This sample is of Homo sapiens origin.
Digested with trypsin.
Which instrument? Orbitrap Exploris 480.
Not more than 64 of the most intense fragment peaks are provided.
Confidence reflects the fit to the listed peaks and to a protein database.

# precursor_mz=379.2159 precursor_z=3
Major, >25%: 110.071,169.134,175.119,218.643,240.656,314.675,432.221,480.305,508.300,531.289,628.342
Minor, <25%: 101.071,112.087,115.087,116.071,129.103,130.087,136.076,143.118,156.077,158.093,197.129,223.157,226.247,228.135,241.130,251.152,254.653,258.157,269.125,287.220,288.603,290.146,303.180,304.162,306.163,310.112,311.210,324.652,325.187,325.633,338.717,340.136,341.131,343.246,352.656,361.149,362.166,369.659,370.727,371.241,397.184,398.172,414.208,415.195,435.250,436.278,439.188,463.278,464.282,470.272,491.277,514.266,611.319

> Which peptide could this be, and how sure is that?
TRLHPVQER
Match probability: 95%
Alternative assignments: none found

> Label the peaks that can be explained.
101.071 immonium Q
110.071 immonium H
112.087 immonium R-NH3
158.093 y1-NH3
169.134 int PV-CO
175.119 y1
197.129 int PV
223.157 int LH-CO
228.135 int VQ
241.130 b2-NH3
251.152 int LH
254.653 b4++
258.157 b2
303.180 b5++
304.162 y2
306.163 y5-NH3++
314.675 y5++
325.187 int PVQ
343.246 a3
371.241 b3
414.208 y3-H2O
415.195 y3-NH3
432.221 y3
480.305 a4
491.277 b4-NH3
508.300 b4
514.266 y4-NH3
531.289 y4
611.319 y5-NH3
628.342 y5

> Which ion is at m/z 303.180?
The signal at m/z 303.180 corresponds to b5++, namely the first 5 residues (TRLHP), charge 2+.

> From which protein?
Xanthine dehydrogenase/oxidase (XDH, P47989), residues 96 to 104; the same sequence is also encoded elsewhere (other genes: 1).

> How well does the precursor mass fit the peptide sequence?
Theoretical m/z = 379.2159, thus error = +0.1 ppm.